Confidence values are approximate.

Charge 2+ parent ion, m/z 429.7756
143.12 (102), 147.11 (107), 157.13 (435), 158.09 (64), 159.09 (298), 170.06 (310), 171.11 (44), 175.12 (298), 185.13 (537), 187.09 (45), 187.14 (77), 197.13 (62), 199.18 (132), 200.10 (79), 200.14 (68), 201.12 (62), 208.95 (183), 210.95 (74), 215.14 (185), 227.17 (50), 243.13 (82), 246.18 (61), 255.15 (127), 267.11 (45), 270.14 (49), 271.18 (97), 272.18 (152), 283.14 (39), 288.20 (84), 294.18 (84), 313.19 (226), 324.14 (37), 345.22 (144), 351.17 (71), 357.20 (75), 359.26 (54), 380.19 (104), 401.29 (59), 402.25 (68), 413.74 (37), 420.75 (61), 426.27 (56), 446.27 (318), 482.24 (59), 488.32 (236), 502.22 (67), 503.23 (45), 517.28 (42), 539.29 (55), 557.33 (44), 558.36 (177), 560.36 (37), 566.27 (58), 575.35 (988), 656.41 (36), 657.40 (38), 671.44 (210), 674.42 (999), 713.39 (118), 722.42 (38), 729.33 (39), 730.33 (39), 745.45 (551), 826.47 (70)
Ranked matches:
* LAVSSLLR: very strong
Mods: none; Chemical formula: C38H71N11O11; Precursor mass error: +3.7 ppm; Share of listed intensity explained: 51%; Source protein: Protein MON2 homolog (MON2, Q7Z3U7); Measured neutral mass: 857.537 Da; Stretches of unproven order: none
Interpreted peaks: int AV-CO = 143.12 | a2 = 157.13 | y1-NH3 = 158.09 | int AV = 171.11 | y1 = 175.12 | b2 = 185.13 | int LL-CO = 199.18 | int SL = 201.12 | int LL = 227.17 | y2-NH3 = 271.18 | y2 = 288.20 | y3 = 401.29 | y4 = 488.32 | y5 = 575.35 | y6-H2O = 656.41 | y6 = 674.42 | y7 = 745.45

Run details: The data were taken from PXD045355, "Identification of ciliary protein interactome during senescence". The sample material stems from Homo sapiens. Proximity biotinylation (FBF1-BirA or CENEXIN1-APEX2), streptavidin pull-down; BirA samples by SDS-PAGE whole-lane in-gel trypsin digestion, APEX2 samples by on-bead digestion; label-free LC-MS/MS on Q Exactive. The sample: strain: RPTEC/TERT1; material: renal proximal tubular epithelial cells; genotype: APEX2 only; extract: streptavidin enrichment of biotinylated proteins. Cleavage enzyme: trypsin. For these measurements the instrument was Q Exactive.